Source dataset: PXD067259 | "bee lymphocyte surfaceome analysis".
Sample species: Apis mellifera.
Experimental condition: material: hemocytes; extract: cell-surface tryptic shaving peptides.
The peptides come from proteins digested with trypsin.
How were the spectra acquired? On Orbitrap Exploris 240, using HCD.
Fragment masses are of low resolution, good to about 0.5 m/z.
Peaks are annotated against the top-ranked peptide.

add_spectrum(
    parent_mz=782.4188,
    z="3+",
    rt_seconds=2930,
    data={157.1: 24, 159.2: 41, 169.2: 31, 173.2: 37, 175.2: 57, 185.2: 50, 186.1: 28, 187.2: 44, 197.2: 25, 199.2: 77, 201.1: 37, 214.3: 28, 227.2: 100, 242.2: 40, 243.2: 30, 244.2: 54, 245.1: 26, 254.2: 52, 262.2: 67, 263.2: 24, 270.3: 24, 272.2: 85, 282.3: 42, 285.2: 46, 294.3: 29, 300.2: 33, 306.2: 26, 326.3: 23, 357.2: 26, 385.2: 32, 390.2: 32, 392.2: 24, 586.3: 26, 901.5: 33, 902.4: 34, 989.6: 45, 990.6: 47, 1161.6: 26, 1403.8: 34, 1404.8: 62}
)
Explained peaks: {"157.1": "y(1)-H2O", "175.2": "y(1)", "262.2": "y(2)", "285.2": "b(3)", "989.6": "y(8)"}
Proposed sequence: QGVIFPPVYEILPQHHLDSR
ID confidence: 50%
Runners-up: none close
Neutral mass: 2344.235 Da